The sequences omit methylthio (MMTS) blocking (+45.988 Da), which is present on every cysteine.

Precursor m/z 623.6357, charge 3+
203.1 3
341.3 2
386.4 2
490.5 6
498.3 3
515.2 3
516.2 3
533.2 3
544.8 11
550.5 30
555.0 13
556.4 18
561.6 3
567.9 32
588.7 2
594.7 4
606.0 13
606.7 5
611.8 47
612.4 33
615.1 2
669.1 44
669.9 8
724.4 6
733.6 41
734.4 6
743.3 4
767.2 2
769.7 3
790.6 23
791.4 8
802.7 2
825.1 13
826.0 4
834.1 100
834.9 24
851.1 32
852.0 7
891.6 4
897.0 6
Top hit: SDSNEDLEYAITSIRR
Confidence in the match: 99%
Could also be: none in contention
Formula: C77H125N23O31 | Error: -3.2 ppm | Taxon: Bemisia tabaci | Precursor neutral mass: 1867.885 Da
Fragment matches: 203.1 b2, 490.5 y8++, 515.2 b5-H2O, 533.2 b5, 550.5 y14-H2O+++, 555.0 y9++, 556.4 y14+++, 611.8 y10++, 669.1 y11++, 733.6 y12++, 743.3 b7-H2O, 790.6 y13++, 825.1 y14-H2O++, 834.1 y14++, 891.6 y15++

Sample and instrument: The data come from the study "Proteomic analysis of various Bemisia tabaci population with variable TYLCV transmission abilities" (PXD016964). Organism: Bemisia tabaci. Conditions of this sample: material: whole adult insects; medium: cotton seedlings. Cleavage enzyme: trypsin. Mass spectrometer used: LTQ Orbitrap Velos. Fragment masses are of low resolution, good to about 0.5 m/z.